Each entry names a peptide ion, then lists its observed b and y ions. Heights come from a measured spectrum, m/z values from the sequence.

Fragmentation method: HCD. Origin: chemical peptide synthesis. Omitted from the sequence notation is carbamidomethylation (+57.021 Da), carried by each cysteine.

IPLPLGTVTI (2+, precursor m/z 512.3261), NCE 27
132.102 60 y1
211.144 13 b2
233.150 100 y2
324.228 8 b3
421.281 5 b4
534.365 6 b5
591.386 5 b6
692.434 24 b7
700.424 5 y7
791.503 61 b8
892.550 41 b9

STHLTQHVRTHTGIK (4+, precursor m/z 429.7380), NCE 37
147.113 100 y1
189.087 23 b2
260.197 15 y2
317.218 30 y3
326.146 50 b3
406.741 4 y7++
418.266 25 y4
433.562 5 b11+++
439.230 16 b4
456.275 19 y8++
524.804 38 y9++
540.278 16 b5
581.310 6 b10++
639.357 35 y11++
656.373 5 y6
668.336 6 b6
695.899 7 y12++
812.474 12 y7
911.542 15 y8
1048.601 4 y9

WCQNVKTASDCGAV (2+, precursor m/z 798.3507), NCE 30
118.086 15 y1
189.123 31 y2
347.117 100 b2
406.175 20 y4
589.219 20 b4
688.287 62 b5
908.414 64 y9
1007.483 23 y10
1121.526 28 y11
1190.526 19 b10
1249.584 42 y12

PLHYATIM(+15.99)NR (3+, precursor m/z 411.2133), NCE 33
174.605 4 b3++
175.119 27 y1
211.144 4 b2
218.602 1 y3++
256.137 20 b4++
275.144 7 y4++
289.162 35 y2
291.655 14 b5++
325.668 1 y5++
342.179 5 b6++
348.203 100 b3
436.197 92 y3
511.266 27 b4
549.281 31 y4
582.303 19 b5
650.329 27 y5
683.351 15 b6
721.366 9 y6
796.435 1 b7
884.429 5 y7

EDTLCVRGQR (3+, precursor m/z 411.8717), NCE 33
175.119 24 y1
245.077 1 b2
258.654 4 y4++
308.188 22 y5++
360.199 8 y3
388.203 100 y6++
444.745 52 y7++
495.269 44 y8++
552.783 16 y9++
615.369 1 y5

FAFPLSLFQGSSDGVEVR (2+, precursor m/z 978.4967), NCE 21
175.119 4 y1
219.113 4 b2
274.187 4 y2
366.181 6 b3
403.230 8 y3
463.234 1 b4
559.320 4 y5
576.318 6 b5
663.350 5 b6
674.347 3 y6
761.379 5 y7
776.434 10 b7
795.910 100 y15++
869.444 39 y16++
904.963 1 y17++
905.432 20 y9
923.503 6 b8
1033.491 13 y10
1051.561 9 b9
1108.583 3 b10
1180.559 22 y11
1195.615 1 b11
1282.647 2 b12
1293.643 7 y12
1380.675 10 y13
1397.674 2 b13
1493.759 1 y14
1553.763 4 b15
1590.812 11 y15
1781.875 2 b17

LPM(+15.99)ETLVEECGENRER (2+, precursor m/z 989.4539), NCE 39
175.119 100 y1
211.144 35 b2
304.162 16 y2
525.225 18 y8++
574.306 27 y4
695.823 25 y11++
746.346 40 y12++
760.370 13 y6
920.400 27 y7
1049.443 20 y8
1178.485 23 y9

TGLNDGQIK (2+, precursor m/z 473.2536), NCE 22
147.113 28 y1
159.076 35 b2
260.197 10 y2
272.160 27 b3
386.203 14 b4
388.255 4 y3
394.219 38 y7++
422.730 11 y8++
501.230 12 b5
560.304 39 y5
674.347 100 y6
787.431 28 y7
799.394 7 b8
844.452 23 y8

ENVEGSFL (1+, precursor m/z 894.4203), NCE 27
244.093 100 b2
279.170 40 y2
343.161 93 b3
366.202 7 y3
423.224 8 y4
472.204 39 b4
529.225 18 b5
552.266 42 y5
616.257 46 b6
651.335 19 y6
763.326 18 b7

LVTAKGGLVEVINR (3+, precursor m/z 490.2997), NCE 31
175.119 11 y1
201.627 2 y3++
213.160 29 b2
251.161 4 y4++
289.162 18 y2
314.207 3 b3
315.682 1 y5++
365.216 1 y6++
370.737 1 b8++
402.246 40 y3
420.271 1 b9++
484.792 1 b10++
501.314 46 y4
513.340 1 b5
534.327 4 b11++
542.827 55 y10++
570.361 1 b6
578.346 12 y11++
627.382 13 b7
628.870 100 y12++
630.357 64 y5
678.404 14 y13++
729.425 18 y6
740.466 16 b8
839.535 4 b9
842.509 4 y7
899.531 9 y8
956.552 41 y9
968.578 5 b10
1067.646 1 b11
1084.647 5 y10
1155.684 1 y11

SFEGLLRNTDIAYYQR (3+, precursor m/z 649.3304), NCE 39
175.119 91 y1
235.108 74 b2
303.178 24 y2
364.150 6 b3
421.172 7 b4
466.241 47 y3
629.304 70 y4
650.326 14 y10++
700.341 93 y5
706.868 25 y11++
763.410 11 y12++
791.920 94 y13++
803.441 3 b7
813.425 82 y6
856.442 100 y14++
917.484 4 b8
928.452 22 y7
929.976 5 y15++
1029.500 12 y8
1133.559 40 b10
1143.543 24 y9
1246.643 6 b11

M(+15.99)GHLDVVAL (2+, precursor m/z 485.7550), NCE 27
132.102 46 y1
203.139 61 y2
302.207 2 y3
335.155 4 b6++
342.123 2 b3
384.689 8 b7++
420.208 5 b8++
455.207 4 b4
570.234 9 b5
669.302 69 b6
768.371 100 b7
839.408 47 b8